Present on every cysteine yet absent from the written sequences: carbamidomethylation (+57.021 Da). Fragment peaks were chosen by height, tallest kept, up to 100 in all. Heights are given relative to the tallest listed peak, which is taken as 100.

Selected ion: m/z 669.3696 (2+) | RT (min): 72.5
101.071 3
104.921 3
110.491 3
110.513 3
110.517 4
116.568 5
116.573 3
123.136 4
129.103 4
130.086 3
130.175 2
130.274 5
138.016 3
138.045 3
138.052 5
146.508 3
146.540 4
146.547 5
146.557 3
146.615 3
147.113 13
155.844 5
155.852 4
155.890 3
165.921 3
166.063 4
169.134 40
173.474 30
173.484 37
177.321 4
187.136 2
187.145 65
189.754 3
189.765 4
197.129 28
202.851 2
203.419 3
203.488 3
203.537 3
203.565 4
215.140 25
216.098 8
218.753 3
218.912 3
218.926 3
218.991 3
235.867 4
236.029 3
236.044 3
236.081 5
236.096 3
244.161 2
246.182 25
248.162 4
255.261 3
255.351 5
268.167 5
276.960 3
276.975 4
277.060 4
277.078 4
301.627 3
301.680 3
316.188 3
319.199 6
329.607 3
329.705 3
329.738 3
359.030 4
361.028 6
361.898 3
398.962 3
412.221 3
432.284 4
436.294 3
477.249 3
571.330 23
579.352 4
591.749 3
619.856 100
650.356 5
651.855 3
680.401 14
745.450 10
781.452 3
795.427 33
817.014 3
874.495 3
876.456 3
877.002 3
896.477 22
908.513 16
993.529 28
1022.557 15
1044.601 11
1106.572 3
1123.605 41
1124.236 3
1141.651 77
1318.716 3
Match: TLTNIDTFLATK, 99%
Elemental formula: C60H100N14O20; Theoretical neutral mass: 1336.7238 Da; Explained intensity: 30%; Bond coverage: 10 of 11; Taxon: Nitratidesulfovibrio vulgaris; Observed mass: 1336.725 Da
Labelled peaks: 187.145 -> a2; 1123.605 -> y10; 795.427 -> y7; 197.129 -> b2-H2O; 215.140 -> b2; 908.513 -> y8; 1022.557 -> y9; 680.401 -> y6; 147.113 -> y1; 319.199 -> y3; 432.284 -> y4; 129.103 -> y1-H2O; 248.162 -> y2; 579.352 -> y5; 316.188 -> b3; 412.221 -> b4-H2O; 1106.572 -> y10-NH3; 130.086 -> y1-NH3
Probable co-eluting peptide: VPPGIEGTIIDVK, charge 2, m/z 669.39; its peaks: 246.182 -> y2; 650.356 -> b7; 745.450 -> y7; 874.495 -> y8; 1044.601 -> y10; 1141.651 -> y11

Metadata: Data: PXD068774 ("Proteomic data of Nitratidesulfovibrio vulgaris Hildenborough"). The sample was sourced from Nitratidesulfovibrio vulgaris str. Hildenborough. The sample: strain: Hildenborough DSM 644; material: whole cell pellet; treatment: no sulfamethoxazole; dose: 0 µM; medium: hydrogen, acetate, sulfate; time: day 31, late stationary phase; extract: tryptic digest of crude extract. Digestion enzyme: trypsin. For these measurements the instrument was Orbitrap Fusion and fragmentation was done by HCD.